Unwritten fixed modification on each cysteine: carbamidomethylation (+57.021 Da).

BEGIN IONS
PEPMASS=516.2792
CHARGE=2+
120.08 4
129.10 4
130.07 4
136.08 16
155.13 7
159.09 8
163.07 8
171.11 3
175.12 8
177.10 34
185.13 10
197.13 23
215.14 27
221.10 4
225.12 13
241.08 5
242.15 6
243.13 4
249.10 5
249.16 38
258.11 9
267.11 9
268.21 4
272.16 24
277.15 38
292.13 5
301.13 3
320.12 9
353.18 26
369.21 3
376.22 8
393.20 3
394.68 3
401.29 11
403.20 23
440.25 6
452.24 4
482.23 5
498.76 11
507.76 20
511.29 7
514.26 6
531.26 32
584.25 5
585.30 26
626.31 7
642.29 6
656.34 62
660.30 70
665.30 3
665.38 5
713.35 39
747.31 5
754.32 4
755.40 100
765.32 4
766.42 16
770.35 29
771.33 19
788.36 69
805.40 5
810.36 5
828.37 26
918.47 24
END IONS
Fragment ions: 755.40 is y8; 656.34 is y7; 249.16 is a2; 277.15 is b2; 585.30 is y6; 918.47 is y9; 507.76 is p-17^2; 136.08 is Imm-Y; 185.13 is y1; 376.22 is b3; 514.26 is y5; 242.15 is int(VAA)
Best match: IYVAANSGAR(+10)
Confidence: secure
Mods: a heavy SILAC label on R10 | Chemical formula: C38[13C]6H72N10[15N]4O14 | Cleavages seen: 6 of 9 | From protein: Acetyl-CoA carboxylase 2 (ACACB, O00763) | Protein positions: 1825-1834 | Taxon: Homo sapiens | Observed mass: 1030.544 Da | Order not shown by the fragments: N6-A9

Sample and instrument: Source species: Homo sapiens. The sample: strain: Jurkat T cells with heavy-labelled Raji B cells; material: PD-1-OST affinity-purified complexes from cell lysate; extract: Strep-Tactin affinity purification. The protein sample was treated with trypsin for digestion. Mass spectrometer: Orbitrap Fusion Lumos. Fragment peaks have been charge-reduced to 1+ wherever their charge could be determined.